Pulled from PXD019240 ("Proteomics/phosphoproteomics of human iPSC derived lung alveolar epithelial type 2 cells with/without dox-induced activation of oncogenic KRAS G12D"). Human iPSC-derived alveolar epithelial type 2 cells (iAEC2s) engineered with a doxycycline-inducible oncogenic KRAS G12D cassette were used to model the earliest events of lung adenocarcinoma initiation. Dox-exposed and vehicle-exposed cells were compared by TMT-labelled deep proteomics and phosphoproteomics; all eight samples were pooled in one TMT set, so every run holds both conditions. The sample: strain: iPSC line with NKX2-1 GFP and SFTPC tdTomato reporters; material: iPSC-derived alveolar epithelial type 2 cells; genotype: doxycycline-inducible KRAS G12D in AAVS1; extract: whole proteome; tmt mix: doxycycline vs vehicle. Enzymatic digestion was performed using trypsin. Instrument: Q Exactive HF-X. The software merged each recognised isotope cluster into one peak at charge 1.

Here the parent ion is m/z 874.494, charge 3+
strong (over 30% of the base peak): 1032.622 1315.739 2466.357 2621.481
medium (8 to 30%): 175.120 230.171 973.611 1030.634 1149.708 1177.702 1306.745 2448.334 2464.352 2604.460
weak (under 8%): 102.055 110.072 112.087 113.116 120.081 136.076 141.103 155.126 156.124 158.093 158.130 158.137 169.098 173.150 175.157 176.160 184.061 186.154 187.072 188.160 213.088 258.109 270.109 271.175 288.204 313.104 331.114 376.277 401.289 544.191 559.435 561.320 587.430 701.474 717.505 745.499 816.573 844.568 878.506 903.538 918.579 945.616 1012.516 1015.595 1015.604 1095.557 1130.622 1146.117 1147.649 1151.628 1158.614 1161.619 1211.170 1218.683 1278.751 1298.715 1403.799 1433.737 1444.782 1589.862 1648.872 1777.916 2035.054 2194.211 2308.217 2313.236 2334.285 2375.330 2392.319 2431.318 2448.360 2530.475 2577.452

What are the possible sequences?
[+229.1629]-K[+229.1629]GTVEGFEPADNK[+229.1629]C[+57.0215]LLR
Assignment confidence: 99%

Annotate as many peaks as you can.
E immonium 102.055; R-NH3 immonium 112.087; F immonium 120.081; internal PA-CO 141.103; y1-NH3 158.093; internal PA 169.098; y1 175.120; internal EG 187.072; tag ion 230.171; y2-NH3 271.175; y2 288.204; y3 401.289; a1 559.435; y4 561.320; b1 587.430; a3 717.505; b3 745.499; a4 816.573; b4 844.568; y5 918.579; a5 945.616; b5 973.611; y6-NH3 1015.595; b6 1030.634; y6 1032.622; y7-NH3 1130.622; y7 1147.649; a7 1149.708; b7 1177.702; y8 1218.683; a8 1278.751; y9-NH3 1298.715; b8 1306.745; y9 1315.739; b9 1403.799; y10 1444.782; b11 1589.862; y12 1648.872; y13 1777.916; y16 2035.054; b15 2334.285; parent 2621.481

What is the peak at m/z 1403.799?
The ion observed at m/z 1403.799 is b9. It represents the first 9 residues (KGTVEGFEP), charge 1+.

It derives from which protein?
Signal recognition particle 14 kDa protein (SRP14, P37108), residues 43 to 59.